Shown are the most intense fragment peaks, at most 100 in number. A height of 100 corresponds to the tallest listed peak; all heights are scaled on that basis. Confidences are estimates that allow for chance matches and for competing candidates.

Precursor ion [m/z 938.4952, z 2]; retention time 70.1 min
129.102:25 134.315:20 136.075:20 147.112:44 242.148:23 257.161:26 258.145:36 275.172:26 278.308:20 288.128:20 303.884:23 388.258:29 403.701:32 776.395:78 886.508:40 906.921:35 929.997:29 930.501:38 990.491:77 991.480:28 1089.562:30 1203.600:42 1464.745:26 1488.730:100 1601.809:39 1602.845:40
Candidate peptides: {"YIRDIDVDVNVGEIQK": 0.90}
Bond coverage: 7 of 15 | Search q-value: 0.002 | Protein match: Pancreatic lipase-related protein 2 (Pnliprp2, P17892)
Ion assignments:
  129.102 y1-H2O
  136.075 imm Y
  147.112 y1
  257.161 y2-H2O
  258.145 y2-NH3
  275.172 y2
  388.258 y3
  776.395 b6
  886.508 y8
  929.997 precursor-NH3++
  930.501 precursor-NH3++ isotope
  990.491 b8
  1089.562 b9
  1203.600 b10
  1488.730 b13
  1601.809 b14

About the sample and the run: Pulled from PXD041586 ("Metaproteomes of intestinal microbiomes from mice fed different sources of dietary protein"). Proteins were subjected to digestion with trypsin. MS/MS on Q Exactive HF, fragmentation by HCD.